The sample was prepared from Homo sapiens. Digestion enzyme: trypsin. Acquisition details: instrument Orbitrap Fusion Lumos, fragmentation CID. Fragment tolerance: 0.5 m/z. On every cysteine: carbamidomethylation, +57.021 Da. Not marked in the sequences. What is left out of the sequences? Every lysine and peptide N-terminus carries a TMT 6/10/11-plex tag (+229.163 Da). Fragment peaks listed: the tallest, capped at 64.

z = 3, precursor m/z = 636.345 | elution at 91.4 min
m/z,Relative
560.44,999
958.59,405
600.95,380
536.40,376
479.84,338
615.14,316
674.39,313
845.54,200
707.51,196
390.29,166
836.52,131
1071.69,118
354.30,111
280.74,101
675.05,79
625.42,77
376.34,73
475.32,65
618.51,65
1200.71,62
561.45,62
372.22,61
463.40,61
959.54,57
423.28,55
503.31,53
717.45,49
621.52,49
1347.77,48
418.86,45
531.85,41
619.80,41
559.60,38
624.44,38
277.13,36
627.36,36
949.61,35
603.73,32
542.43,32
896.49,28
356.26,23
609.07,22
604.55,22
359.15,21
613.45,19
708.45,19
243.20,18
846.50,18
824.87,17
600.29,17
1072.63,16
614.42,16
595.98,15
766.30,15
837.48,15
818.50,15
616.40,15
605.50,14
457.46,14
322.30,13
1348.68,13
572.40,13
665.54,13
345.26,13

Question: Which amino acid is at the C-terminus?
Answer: K, that is, lysine.

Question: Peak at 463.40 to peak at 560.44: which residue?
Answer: The match is proline (P): gap 97.04, residue mass 97.05.

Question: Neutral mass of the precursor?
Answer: 1906.013 Da, calculated as (m/z − 1.00728) × 3.

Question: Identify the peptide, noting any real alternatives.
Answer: GSDEVQILEM(+15.99)PSK [confident, 99%]

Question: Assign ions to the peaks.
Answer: y3 at 560.44, b7 at 958.59, b9^2 at 600.95, b8^2 at 536.40, b7^2 at 479.84, b10^2 at 674.39, b6 at 845.54, y4 at 707.51, y5 at 836.52, b8 at 1071.69, y4^2 at 354.30, y3^2 at 280.74, y1 at 376.34, y6^2 at 475.32, b4 at 618.51, b9 at 1200.71, y3 isotope at 561.45, y2 at 463.40, b7 isotope at 959.54, b6^2 at 423.28, b5 at 717.45, b10 at 1347.77, y5^2 at 418.86, y7^2 at 531.85, y6 at 949.61, y3-H2O at 542.43, b2-H2O at 356.26, y4 isotope at 708.45, b6 isotope at 846.50, b8 isotope at 1072.63, y5 isotope at 837.48, b10 isotope at 1348.68

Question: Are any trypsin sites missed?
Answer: None.

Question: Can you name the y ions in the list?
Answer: y1, y2, y3, y4, y5, y6 and y7.